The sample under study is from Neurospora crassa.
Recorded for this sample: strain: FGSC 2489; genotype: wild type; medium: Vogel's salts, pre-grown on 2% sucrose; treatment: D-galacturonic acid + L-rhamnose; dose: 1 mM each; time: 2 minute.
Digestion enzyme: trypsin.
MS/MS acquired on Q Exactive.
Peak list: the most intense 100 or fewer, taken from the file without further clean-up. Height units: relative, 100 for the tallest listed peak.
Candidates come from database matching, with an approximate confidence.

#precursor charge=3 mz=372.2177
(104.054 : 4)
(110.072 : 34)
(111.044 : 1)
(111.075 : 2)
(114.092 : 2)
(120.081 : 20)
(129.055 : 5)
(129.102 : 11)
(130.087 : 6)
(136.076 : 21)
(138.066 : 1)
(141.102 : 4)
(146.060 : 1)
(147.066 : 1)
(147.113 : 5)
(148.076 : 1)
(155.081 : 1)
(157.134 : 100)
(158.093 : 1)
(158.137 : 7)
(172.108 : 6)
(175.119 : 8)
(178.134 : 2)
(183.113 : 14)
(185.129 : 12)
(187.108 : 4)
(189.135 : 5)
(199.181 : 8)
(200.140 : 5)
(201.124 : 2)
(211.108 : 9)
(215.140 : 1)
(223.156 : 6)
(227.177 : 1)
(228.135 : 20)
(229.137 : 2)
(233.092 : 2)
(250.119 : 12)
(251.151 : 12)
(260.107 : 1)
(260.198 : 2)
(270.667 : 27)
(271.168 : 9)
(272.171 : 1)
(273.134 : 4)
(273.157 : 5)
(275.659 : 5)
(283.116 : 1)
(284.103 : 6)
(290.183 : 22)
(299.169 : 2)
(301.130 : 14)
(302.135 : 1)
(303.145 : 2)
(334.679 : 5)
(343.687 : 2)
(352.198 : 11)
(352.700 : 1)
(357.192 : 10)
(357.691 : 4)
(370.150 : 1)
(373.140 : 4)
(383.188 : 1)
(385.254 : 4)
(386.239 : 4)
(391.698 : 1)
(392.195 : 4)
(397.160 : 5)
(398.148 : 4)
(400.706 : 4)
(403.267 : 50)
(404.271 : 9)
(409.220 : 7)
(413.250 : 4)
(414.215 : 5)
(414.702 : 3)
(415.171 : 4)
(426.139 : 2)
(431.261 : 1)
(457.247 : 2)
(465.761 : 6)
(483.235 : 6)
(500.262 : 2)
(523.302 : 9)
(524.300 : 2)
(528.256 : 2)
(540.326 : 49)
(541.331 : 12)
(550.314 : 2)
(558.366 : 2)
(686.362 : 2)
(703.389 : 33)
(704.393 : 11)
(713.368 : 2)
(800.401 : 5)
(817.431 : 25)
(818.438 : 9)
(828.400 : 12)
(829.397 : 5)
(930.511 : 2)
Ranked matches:
* AILNYHLTR[Methyl]: highly likely, 90%
Modifications: methylation on R9 | Elemental formula: C51H83N15O13 | Theoretical neutral mass: 1113.6295 Da | Precursor error: +1.6 ppm | Share of listed intensity explained: 73% | From protein: ATP citrate synthase (NCU06783, V5IN52) | Location: 13-21 | Taxon: Neurospora crassa | Precursor neutral mass: 1113.631 Da
Assigned peaks:
| m/z | ion |
|---|---|
| 110.072 | imm H |
| 111.075 | imm H 13C |
| 136.076 | imm Y |
| 157.134 | a2 |
| 158.137 | a2 13C |
| 172.108 | y1-NH3 |
| 185.129 | b2 |
| 189.135 | y1 |
| 199.181 | IL-CO internal |
| 200.140 | LN-CO internal |
| 215.140 | LT internal |
| 223.156 | HL-CO internal |
| 227.177 | IL internal |
| 228.135 | LN internal |
| 229.137 | LN internal 13C |
| 251.151 | HL internal |
| 270.667 | y4(2+) |
| 271.168 | y4(2+) 13C |
| 272.171 | y2-H2O |
| 273.134 | YH-CO internal |
| 273.157 | y2-NH3 |
| 290.183 | y2 |
| 301.130 | YH internal |
| 302.135 | YH internal 13C |
| 343.687 | y5-NH3(2+) |
| 352.198 | y5(2+) |
| 352.700 | y5(2+) 13C |
| 385.254 | y3-H2O |
| 386.239 | y3-NH3 |
| 400.706 | y6-NH3(2+) |
| 403.267 | y3 |
| 404.271 | y3 13C |
| 409.220 | y6(2+) |
| 414.215 | YHL internal |
| 415.171 | NYH internal |
| 457.247 | y7-NH3(2+) |
| 465.761 | y7(2+) |
| 523.302 | y4-NH3 |
| 528.256 | LNYH internal |
| 540.326 | y4 |
| 541.331 | y4 13C |
| 686.362 | y5-NH3 |
| 703.389 | y5 |
| 704.393 | y5 13C |
| 800.401 | y6-NH3 |
| 817.431 | y6 |
| 818.438 | y6 13C |
| 930.511 | y7 |